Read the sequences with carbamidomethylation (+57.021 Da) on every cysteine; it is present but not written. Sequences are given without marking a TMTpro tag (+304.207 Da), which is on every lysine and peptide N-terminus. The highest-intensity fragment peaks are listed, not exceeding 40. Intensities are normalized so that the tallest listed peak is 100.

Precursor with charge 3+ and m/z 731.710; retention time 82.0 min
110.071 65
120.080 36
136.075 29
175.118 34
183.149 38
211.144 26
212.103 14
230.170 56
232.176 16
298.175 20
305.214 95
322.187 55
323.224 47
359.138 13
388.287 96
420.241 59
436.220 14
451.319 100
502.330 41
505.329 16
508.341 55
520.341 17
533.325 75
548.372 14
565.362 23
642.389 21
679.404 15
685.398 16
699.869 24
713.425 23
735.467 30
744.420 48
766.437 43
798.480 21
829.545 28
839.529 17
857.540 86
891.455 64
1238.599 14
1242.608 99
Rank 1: DIPNM[+15.9949]FM[+15.9949]DSAGGLGK
Assignment confidence: 99%
Next best: none
Modified residues: oxidation on M5 and oxidation on M7; Chemical formula: C82[13C]14H155N19[15N]4O30S2; Explained intensity: 37%; Cleavages seen: 7 of 14; From protein: Erlin-2 (Erlin2, Q8BFZ9); Taxon: Mus musculus; Residues the ladder does not order: P3-N4, F6-A10, G11-L13
What each peak is: y1 = 451.319 | y2 = 508.341 | y5 = 735.467 | b1 = 420.241 | b2 = 533.325 | b4 = 744.420 | b5 = 891.455 | a2 = 505.329 | int PNM[+15.9949] = 359.138 | imm(F) = 120.080 | tag ion = 305.214

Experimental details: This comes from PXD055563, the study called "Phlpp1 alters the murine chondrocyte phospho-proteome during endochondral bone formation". The sample material stems from Mus musculus. Recorded for this sample: material: chondrocytes; extract: total protein (unenriched); fraction: 02. enzyme=trypsin. Acquisition instrument: Orbitrap Fusion Lumos.